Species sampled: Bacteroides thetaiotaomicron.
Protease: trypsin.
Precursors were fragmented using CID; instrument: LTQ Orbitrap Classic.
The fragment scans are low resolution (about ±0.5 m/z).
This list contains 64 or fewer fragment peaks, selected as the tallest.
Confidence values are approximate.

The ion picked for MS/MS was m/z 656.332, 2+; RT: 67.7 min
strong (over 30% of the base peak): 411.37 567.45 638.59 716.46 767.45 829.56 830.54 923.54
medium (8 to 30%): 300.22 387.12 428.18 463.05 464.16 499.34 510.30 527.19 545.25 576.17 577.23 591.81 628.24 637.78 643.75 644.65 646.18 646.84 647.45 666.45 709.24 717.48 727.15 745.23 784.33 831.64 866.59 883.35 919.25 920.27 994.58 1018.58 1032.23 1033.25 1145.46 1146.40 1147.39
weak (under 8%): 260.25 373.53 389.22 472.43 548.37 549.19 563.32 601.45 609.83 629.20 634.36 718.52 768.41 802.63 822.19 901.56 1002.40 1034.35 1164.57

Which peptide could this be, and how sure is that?
EGMAGVTVGVTYK
Chance of being right: 99%

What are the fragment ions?
411.37 y3 +TYK, 510.30 y4 +V, 567.45 y5 +G, 666.45 y6 +V, 767.45 y7 +T, 866.59 y8 +V, 923.54 y9 +G, 994.58 y10 +A, 563.32 y11++ +M, 591.81 y12++ +G, 389.22 b4, 545.25 b6 +GV, 646.18 b7 +T, 745.23 b8 +V, 901.56 b10 +GV, 1002.40 b11 +T, 1164.57 y12-H2O, 300.22 b3-H2O, 428.18 b5-H2O, 527.19 b6-H2O, 628.24 b7-H2O, 784.33 b9-H2O, 647.45 parent-H2O++, 629.20 b7-H2O 13C, 768.41 y7 13C

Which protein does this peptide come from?
Porin (ERS852557_01245, A0A174PPS0), residues 204 to 216 (shared; other genes: 2).